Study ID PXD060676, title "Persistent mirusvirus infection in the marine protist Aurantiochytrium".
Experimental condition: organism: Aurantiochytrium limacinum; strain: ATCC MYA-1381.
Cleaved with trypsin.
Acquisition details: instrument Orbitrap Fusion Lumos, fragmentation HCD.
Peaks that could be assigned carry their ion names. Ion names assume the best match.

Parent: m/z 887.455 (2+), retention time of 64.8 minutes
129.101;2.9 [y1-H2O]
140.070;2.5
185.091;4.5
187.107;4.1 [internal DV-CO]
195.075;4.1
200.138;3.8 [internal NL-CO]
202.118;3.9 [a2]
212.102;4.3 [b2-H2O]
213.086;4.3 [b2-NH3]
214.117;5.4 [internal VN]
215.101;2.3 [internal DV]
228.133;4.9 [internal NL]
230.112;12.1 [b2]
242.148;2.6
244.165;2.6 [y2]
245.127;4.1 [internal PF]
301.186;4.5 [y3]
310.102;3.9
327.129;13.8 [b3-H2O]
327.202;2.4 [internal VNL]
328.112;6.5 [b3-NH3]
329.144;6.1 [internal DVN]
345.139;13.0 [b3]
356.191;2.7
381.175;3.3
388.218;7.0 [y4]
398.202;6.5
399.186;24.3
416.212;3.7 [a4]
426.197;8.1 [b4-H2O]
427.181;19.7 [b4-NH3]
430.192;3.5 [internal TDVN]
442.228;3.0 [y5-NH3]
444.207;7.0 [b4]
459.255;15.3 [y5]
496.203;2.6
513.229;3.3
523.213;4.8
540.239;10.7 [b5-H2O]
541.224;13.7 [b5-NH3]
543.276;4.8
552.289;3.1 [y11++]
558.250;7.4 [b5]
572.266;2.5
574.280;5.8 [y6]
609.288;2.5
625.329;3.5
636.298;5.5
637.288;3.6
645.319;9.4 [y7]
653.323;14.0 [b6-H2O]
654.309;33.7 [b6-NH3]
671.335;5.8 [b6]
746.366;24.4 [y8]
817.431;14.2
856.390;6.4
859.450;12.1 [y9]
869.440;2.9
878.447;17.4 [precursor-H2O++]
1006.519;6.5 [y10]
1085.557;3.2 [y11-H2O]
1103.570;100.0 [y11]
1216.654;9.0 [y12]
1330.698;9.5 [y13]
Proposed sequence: QTDVNLPFITADASGPK, very strong, 99%
Molecular formula: C78H124N20O27; Bond coverage: 14 of 16